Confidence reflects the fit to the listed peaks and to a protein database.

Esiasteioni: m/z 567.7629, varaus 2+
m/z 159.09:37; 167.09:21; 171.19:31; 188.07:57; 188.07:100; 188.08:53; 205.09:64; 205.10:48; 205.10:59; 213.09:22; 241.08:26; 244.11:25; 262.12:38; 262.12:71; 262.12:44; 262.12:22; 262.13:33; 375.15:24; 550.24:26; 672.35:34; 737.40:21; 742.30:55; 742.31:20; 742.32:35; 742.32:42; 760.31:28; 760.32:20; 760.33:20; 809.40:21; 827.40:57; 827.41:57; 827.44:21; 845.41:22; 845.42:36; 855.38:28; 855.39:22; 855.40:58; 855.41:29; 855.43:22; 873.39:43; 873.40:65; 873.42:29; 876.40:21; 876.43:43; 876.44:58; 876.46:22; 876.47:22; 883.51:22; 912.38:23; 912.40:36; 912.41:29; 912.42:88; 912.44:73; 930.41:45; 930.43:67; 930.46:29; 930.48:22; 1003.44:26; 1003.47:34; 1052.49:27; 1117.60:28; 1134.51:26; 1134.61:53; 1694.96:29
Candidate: EEGSRSNLGW [90%]
Modified residues: none
Precursor mass error: +1.0 ppm
Matched intensity: 22%
Organism: Homo sapiens
Stretches of unproven order: G3-N7
Assignments:
205.10	y1+
262.12	y2+
876.43	y8+
760.32	b7+
873.40	b8+
930.43	b9+
244.11	y2-H2O+
241.08	b2-H2O+
742.31	b7-H2O+
855.40	b8-H2O+
912.41	b9-H2O+
845.41	a8+
159.09	immonium W

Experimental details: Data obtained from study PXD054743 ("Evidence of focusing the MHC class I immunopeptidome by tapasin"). The sample was obtained from Homo sapiens. The sample: strain: LCL 721.220; material: B-lymphoblast cell line; genotype: HLA-B*44:05 with tapasin; extract: MHC class I immunoaffinity purified peptides, acid eluted; fraction: 4. Protease treatment was omitted before the peptides were measured. Recorded on TripleTOF 5600.